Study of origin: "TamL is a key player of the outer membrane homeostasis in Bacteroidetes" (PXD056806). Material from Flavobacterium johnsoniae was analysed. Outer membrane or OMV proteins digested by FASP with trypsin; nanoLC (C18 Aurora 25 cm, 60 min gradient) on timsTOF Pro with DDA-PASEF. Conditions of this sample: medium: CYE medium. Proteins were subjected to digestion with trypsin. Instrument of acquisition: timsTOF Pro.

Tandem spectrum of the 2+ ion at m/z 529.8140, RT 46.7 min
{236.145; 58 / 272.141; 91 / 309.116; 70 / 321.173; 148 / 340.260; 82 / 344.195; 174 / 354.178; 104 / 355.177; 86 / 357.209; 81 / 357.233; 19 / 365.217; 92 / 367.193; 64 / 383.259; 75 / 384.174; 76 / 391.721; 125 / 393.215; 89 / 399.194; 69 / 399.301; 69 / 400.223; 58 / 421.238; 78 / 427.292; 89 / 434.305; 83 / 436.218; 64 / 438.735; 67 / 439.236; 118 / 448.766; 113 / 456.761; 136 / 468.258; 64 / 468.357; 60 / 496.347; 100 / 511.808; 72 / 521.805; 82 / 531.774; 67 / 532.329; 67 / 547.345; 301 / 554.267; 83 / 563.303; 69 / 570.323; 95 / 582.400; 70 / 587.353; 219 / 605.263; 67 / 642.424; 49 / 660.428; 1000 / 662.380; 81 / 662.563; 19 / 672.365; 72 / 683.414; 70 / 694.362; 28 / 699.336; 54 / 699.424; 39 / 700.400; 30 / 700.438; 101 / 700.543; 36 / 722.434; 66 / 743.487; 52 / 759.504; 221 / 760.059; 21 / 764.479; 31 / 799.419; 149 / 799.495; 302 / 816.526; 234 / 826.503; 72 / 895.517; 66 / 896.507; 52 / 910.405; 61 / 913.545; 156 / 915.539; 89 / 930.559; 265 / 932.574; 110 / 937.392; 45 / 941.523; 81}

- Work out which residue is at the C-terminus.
  Lysine (K).

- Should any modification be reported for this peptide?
  No modifications to list.

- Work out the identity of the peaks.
  y3	321.173
y5	547.345
y6	660.428
y7	759.504
y8	816.526
y9	930.559
b5	399.194
y6-H2O	642.424
y8-NH3	799.495
y9-NH3	913.545
int(ILL)	340.260
int(ILLS)	427.292

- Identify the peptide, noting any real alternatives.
  1. GANGVILLSSK	confident

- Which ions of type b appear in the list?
  b5.

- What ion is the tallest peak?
  The ion at m/z 660.428 is y6, corresponding to the last 6 residues (ILLSSK), charge 1+.

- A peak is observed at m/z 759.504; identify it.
  The signal at m/z 759.504 corresponds to y7, namely the last 7 residues (VILLSSK), charge 1+.

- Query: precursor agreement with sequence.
  theoretical_mz=529.8139; error=+0.3 ppm.